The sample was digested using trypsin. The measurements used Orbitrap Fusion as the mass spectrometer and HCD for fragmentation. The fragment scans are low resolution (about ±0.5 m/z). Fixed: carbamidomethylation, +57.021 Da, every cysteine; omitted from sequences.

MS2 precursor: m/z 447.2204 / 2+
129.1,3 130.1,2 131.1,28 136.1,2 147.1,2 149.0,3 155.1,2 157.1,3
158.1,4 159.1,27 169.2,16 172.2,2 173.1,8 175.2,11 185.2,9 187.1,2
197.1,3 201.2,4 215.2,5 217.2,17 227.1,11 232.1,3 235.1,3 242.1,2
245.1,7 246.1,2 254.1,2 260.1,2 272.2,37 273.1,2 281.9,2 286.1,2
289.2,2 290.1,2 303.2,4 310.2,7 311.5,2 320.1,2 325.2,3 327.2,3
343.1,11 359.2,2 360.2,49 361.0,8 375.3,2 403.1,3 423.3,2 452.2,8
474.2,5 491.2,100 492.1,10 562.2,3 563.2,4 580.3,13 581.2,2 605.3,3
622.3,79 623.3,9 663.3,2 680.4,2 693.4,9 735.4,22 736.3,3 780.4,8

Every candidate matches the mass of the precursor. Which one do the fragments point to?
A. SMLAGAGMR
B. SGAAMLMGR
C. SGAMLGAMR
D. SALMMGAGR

D

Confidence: 0.99
Fragment matches: a2 = 131.1 | y1-H2O = 157.1 | y1-NH3 = 158.1 | b2 = 159.1 | y1 = 175.2 | y2-NH3 = 215.2 | y2 = 232.1 | b3-H2O = 254.1 | b3 = 272.2 | y3 = 303.2 | y4-NH3 = 343.1 | y4 = 360.2 | y4 isotope = 361.0 | b4 = 403.1 | y5-NH3 = 474.2 | y5 = 491.2 | y5 isotope = 492.1 | a6 = 563.2 | y6-NH3 = 605.3 | y6 = 622.3 | y6 isotope = 623.3 | y7 = 735.4 | y7 isotope = 736.3